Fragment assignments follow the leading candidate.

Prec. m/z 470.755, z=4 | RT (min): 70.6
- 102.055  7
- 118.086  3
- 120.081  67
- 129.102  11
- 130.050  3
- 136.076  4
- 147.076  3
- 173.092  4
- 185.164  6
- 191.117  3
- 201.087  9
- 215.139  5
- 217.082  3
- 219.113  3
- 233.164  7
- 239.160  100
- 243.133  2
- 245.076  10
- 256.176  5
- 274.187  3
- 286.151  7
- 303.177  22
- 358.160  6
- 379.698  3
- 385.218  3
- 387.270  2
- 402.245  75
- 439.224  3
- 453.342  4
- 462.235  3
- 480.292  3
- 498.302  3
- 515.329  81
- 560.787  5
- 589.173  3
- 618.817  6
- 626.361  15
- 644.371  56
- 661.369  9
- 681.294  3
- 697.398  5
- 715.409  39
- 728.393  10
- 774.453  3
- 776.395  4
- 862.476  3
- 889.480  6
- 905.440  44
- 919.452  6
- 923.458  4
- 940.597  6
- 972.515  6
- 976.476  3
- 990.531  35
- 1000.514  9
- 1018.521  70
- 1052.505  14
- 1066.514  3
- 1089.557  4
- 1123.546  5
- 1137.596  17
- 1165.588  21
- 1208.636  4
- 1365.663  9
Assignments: 147.076 -> y1 +Q; 303.177 -> y2 +R; 402.245 -> y3 +V; 515.329 -> y4 +I; 644.371 -> y5 +E; 715.409 -> y6 +A; 862.476 -> y7 +F; 661.369 -> b6; 776.395 -> b7 +D; 905.440 -> b8 +E; 1018.521 -> b9 +L; 1165.588 -> b10 +F; 618.817 -> b11^2 +A; 1365.663 -> b12 +E; 130.050 -> y1-NH3; 286.151 -> y2-NH3; 385.218 -> y3-NH3; 498.302 -> y4-NH3; 626.361 -> y5-H2O; 697.398 -> y6-H2O; 379.698 -> b7-H2O^2; 1000.514 -> b9-H2O; 990.531 -> a9; 1137.596 -> a10; 173.092 -> int(AE-CO); 191.117 -> int(FA-CO); 201.087 -> int(AE); 215.139 -> int(EL-CO); 217.082 -> int(DE-CO); 219.113 -> int(FA); 243.133 -> int(EL); 245.076 -> int(DE); 256.176 -> int(VR); 358.160 -> int(DEL); 102.055 -> immonium E; 120.081 -> immonium F
Best hit: KSKSMVDELFAEIVRQ (confidence 99%)
Modifications: none | Formula: C82H138N22O26S | Monoisotopic mass: 1878.9873 Da | Matched intensity: 74% | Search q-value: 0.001 | From protein: Ras-related protein Rap-2c (RAP2C, Q9Y3L5) | Position in protein: 148-163 | Neutral mass: 1878.991 Da

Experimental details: Species sampled: Homo sapiens. Conditions of this sample: strain: C8166; material: T cell line cells; treatment: uninfected; extract: HLA class I-bound peptides (W6/32 immunoprecipitation). Protease digestion: not performed. The data come from Orbitrap Fusion Lumos.